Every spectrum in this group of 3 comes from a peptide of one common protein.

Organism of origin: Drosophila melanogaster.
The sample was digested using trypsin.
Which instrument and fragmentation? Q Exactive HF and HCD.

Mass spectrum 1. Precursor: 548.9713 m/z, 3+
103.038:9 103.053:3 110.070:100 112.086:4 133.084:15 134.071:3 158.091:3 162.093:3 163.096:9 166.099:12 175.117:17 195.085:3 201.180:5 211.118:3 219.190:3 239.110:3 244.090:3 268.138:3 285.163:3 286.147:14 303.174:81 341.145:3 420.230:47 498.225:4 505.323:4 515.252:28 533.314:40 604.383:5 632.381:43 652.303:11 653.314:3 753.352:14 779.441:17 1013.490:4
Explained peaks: 110.070 = imm. H, 112.086 = imm. R-NH3, 158.091 = y1-NH3, 175.117 = y1, 211.118 = internal-TH-CO, 239.110 = internal-TH, 244.090 = internal-DQ, 285.163 = y2-H2O, 286.147 = y2-NH3, 303.174 = y2, 420.230 = b1, 498.225 = y4-NH3, 505.323 = a2, 515.252 = y4, 533.314 = b2, 604.383 = a3, 632.381 = b3, 652.303 = y5, 753.352 = y6, 779.441 = b4, 1013.490 = y8
Match: [+304.2054]-DLVFITHPDQR
Conf.: high, 99%

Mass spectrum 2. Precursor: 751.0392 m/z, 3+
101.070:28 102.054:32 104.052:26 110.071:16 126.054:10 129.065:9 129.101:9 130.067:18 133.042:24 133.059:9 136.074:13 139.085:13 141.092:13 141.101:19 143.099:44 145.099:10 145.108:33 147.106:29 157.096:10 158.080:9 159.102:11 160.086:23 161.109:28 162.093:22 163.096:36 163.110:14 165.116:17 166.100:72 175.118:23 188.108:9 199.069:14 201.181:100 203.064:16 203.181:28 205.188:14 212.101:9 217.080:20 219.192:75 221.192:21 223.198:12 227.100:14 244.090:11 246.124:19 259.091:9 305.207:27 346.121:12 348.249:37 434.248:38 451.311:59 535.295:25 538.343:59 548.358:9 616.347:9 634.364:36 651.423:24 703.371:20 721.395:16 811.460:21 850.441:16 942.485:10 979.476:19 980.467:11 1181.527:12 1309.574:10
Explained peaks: 101.070 = imm. Q, 102.054 = imm. E, 104.052 = imm. M, 133.042 = imm. C(cam), 305.207 = cleaved tag, 346.121 = internal-SEE, 434.248 = b1, 451.311 = y1, 535.295 = b2, 538.343 = y2, 616.347 = b3-H2O, 634.364 = b3, 651.423 = y3, 721.395 = b4, 811.460 = y4, 850.441 = b5, 942.485 = y5, 979.476 = b6, 1181.527 = b8, 1309.574 = b9
Match: [+304.2054]-ETVSEESDQMC[+57.0215]LSK[+304.2054]
Conf.: high, 99%

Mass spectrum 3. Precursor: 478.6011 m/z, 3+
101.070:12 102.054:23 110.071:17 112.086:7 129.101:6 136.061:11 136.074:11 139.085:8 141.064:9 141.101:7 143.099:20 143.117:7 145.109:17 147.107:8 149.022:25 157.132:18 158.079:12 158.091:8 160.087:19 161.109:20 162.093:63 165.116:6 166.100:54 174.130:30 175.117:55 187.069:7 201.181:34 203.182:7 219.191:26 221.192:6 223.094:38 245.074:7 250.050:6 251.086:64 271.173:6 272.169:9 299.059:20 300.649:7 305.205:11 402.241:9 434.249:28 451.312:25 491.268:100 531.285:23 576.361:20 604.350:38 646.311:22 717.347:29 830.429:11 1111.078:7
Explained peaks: 102.054 = imm. E, 112.086 = imm. R-NH3, 158.091 = y1-NH3, 175.117 = y1, 271.173 = y2-NH3, 402.241 = y3, 434.249 = b1, 491.268 = b2, 531.285 = y4, 576.361 = a3, 604.350 = b3, 646.311 = y5, 717.347 = y6, 830.429 = y7
Match: [+304.2054]-EGILADENLR
Conf.: high, 99%

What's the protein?
Eukaryotic translation elongation factor 2 (eEF2, P13060).

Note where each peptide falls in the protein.
DLVFITHPDQR (85-95), ETVSEESDQMCLSK (567-580), EGILADENLR (675-684).

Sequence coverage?
35 of 844 residues; coverage 4%.